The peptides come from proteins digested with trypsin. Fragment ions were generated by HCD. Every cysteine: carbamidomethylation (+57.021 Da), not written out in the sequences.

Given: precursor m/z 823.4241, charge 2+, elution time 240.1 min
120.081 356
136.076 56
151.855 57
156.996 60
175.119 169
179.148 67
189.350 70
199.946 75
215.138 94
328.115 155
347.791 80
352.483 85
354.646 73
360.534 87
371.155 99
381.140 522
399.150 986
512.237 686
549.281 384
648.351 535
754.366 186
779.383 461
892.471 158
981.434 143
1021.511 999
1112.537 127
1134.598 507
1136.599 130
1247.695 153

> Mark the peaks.
y1 at 175.119, y4 at 549.281, y5 at 648.351, y6 at 779.383, y7 at 892.471, y8 at 1021.511, y9 at 1134.598, y10 at 1247.695, b3 at 328.115, b4 at 399.150, b5 at 512.237, b7 at 754.366, b4-H2O at 381.140, a4 at 371.155, internal TI at 215.138

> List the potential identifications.
[Gln->pyro-Glu]-QESALIELMVCTIR - 0.90

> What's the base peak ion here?
m/z 1021.511 is assigned as y8, that is, the last 8 residues (ELMVCTIR), charge 1+.

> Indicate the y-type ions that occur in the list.
y1, y4, y5, y6, y7, y8, y9 and y10.

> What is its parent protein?
Cohesin subunit SA-1 (STAG1, Q8WVM7), residues 521 to 534.

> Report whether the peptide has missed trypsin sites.
It has none.